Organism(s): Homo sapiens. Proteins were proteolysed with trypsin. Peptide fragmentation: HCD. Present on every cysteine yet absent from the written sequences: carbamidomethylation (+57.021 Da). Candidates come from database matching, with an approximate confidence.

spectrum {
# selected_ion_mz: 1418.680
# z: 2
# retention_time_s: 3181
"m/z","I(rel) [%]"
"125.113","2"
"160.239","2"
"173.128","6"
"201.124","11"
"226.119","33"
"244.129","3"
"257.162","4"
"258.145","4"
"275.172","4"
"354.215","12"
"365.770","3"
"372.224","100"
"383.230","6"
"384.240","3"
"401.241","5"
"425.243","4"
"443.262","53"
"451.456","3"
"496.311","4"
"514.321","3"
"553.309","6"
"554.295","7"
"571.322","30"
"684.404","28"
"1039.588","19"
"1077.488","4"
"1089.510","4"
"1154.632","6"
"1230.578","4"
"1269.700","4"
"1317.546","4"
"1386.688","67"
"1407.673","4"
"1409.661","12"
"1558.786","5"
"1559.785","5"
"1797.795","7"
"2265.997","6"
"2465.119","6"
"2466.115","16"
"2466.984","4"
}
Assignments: 372.22 (y3) | 1386.69 (parent-CH4SO(2+)) | 443.26 (y4) | 226.12 (int PQ) | 571.32 (y5) | 684.40 (y6) | 1039.59 (y9) | 2466.12 (b21 isotope) | 1409.66 (parent-H2O(2+)) | 354.22 (y3-H2O) | 201.12 (b2) | 554.30 (y5-NH3) | 1797.80 (b15) | 2465.12 (b21) | 383.23 (b4-H2O) | 1154.63 (y10) | 173.13 (a2) | 1559.79 (y13 isotope) | 401.24 (b4) | 1558.79 (y13) | 258.15 (y2-NH3) | 496.31 (b5-H2O) | 257.16 (y2-H2O) | 275.17 (y2) | 514.32 (b5) | 244.13 (int DK)
Top candidate: TVLSLFDEEEDKM[Oxidation]EDQNIIQAPQK
Reliability: very likely, 90%
Theoretical neutral mass: 2835.3484 Da | Explained intensity: 89%